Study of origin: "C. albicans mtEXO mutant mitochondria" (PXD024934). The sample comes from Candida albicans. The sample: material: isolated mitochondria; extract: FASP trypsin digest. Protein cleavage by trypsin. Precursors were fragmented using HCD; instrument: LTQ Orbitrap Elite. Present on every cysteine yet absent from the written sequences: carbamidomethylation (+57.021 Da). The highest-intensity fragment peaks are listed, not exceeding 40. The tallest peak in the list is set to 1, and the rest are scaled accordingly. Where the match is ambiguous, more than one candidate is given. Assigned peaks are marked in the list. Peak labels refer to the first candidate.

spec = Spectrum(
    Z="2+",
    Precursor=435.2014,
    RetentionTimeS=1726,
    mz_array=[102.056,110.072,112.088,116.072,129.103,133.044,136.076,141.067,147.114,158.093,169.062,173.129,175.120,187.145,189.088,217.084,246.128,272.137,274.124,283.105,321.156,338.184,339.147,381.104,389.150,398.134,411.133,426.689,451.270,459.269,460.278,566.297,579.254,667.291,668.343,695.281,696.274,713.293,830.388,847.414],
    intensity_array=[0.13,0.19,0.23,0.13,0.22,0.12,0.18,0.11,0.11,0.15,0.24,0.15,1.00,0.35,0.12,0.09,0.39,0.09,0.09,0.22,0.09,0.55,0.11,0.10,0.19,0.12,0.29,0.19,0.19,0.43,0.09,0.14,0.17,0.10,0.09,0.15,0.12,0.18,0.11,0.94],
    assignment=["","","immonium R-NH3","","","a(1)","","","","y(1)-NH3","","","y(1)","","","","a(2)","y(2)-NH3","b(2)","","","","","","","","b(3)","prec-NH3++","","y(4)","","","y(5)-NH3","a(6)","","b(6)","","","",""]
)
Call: CIDVANR, carrying a sodium ion in place of a proton (+21.982 Da) at an undetermined site
Reliability: 0.80
Measured neutral mass: 868.388 Da